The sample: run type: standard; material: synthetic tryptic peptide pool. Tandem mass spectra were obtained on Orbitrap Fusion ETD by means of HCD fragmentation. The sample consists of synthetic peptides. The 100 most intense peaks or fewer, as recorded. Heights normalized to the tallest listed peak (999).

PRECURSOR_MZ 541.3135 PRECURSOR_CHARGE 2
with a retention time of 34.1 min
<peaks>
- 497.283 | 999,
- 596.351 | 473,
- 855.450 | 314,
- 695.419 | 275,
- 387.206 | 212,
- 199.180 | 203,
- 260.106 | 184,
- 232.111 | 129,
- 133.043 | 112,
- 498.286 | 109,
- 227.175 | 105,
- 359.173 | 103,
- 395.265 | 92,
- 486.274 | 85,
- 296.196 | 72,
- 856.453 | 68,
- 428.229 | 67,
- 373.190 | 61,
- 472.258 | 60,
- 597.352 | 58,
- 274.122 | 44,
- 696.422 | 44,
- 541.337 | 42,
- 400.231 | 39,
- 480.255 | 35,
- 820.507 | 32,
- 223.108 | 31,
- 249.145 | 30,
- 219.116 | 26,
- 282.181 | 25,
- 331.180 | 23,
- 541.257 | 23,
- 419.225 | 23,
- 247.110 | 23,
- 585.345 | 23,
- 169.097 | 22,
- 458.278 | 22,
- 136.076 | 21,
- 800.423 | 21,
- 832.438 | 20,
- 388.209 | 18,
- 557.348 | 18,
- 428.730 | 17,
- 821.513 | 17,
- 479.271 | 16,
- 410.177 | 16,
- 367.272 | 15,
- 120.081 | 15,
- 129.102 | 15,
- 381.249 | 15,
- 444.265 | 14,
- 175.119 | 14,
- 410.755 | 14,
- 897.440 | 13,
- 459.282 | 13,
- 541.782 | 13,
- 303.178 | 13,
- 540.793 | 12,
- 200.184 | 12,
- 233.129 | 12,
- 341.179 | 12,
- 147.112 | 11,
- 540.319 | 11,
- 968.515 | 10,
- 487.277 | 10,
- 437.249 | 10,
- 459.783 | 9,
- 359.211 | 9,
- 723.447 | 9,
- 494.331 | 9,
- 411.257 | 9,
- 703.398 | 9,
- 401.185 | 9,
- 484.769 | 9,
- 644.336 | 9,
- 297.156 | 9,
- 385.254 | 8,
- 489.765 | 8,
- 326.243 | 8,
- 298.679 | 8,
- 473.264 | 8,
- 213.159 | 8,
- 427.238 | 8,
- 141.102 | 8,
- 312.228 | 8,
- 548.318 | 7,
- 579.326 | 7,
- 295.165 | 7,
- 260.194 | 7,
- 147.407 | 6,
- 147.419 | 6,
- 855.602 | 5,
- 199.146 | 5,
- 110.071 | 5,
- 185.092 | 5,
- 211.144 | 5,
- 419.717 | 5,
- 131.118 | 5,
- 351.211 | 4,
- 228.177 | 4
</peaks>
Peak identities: 133.043 -> imm C(cam), 199.146 -> internal VV, 199.180 -> a2, 200.184 -> a2 iso1, 227.175 -> b2, 228.177 -> b2 iso1, 232.111 -> internal C(+57.02)V-CO, 249.145 -> y5^2, 260.106 -> internal C(+57.02)V, 274.122 -> internal LC(+57.02), 296.196 -> internal VVP, 298.679 -> y6^2, 303.178 -> y3, 351.211 -> internal PPR, 359.173 -> internal C(+57.02)VV, 359.211 -> a3, 373.190 -> internal LC(+57.02)V, 387.206 -> b3, 388.209 -> b3 iso1, 400.231 -> y4, 419.717 -> y8-NH3^2, 428.229 -> y8^2, 428.730 -> y8^2 iso1, 458.278 -> a4, 459.282 -> a4 iso1, 472.258 -> internal LC(+57.02)VV, 473.264 -> internal LC(+57.02)VV iso1, 480.255 -> y5-NH3, 484.769 -> y9^2, 486.274 -> b4, 487.277 -> b4 iso1, 497.283 -> y5, 498.286 -> y5 iso1, 557.348 -> a5, 579.326 -> y6-NH3, 585.345 -> b5, 596.351 -> y6, 597.352 -> y6 iso1, 695.419 -> y7, 696.422 -> y7 iso1, 855.450 -> y8, 856.453 -> y8 iso1
Best match: LLC(+57.02)VVPPRAG (very strong)
PTMs: carbamidomethylation on C3 | Monoisotopic mass: 1080.6114 Da | Bond coverage: 7 of 9 | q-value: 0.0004 | Peptide ends: one end was not made by the enzyme